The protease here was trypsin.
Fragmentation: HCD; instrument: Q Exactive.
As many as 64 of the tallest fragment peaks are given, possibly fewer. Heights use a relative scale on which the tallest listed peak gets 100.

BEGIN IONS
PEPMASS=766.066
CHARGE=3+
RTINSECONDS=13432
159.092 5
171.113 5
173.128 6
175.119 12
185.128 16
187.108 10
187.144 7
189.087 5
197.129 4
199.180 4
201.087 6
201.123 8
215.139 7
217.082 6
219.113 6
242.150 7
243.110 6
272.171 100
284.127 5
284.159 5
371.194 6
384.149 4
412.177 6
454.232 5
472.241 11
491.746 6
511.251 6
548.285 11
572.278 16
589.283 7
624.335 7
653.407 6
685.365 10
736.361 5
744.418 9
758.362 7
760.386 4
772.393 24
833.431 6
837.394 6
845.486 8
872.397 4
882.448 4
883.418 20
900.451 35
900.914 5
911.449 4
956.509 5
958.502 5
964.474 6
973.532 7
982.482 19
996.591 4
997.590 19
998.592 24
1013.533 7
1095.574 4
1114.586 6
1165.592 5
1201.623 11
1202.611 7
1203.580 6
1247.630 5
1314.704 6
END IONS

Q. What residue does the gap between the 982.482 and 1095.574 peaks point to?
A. gap=113.092; residue=leucine or isoleucine (L/I); residue mass=113.084

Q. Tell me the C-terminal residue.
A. Arginine, symbol R.

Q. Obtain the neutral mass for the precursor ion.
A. 2295.176 Da, where the mass equals 3 times (m/z − 1.00728).

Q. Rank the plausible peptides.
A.
1. LAADTPADQVLSTIQSLNADPR, confident

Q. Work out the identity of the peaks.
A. 272.171 is y2 | 900.451 is y8 | 772.393 is y7 | 883.418 is b9 | 982.482 is b10 | 185.128 is b2 | 572.278 is y5 | 175.119 is y1 | 472.241 is b5 | 1201.623 is y11 | 685.365 is y6 | 201.123 is LS internal | 1013.533 is y9 | 242.150 is IQ internal | 187.144 is TI-CO internal | 215.139 is TI internal | 624.335 is PADQVL internal | 511.251 is PADQV internal | 964.474 is b10-H2O | 371.194 is b4 | 1114.586 is y10 | 217.082 is DT internal | 1314.704 is y12 | 173.128 is LS-CO internal | 189.087 is ST internal | 454.232 is b5-H2O | 197.129 is TI-H2O internal | 760.386 is prec-NH3 3+ | 882.448 is y8-H2O | 1095.574 is b11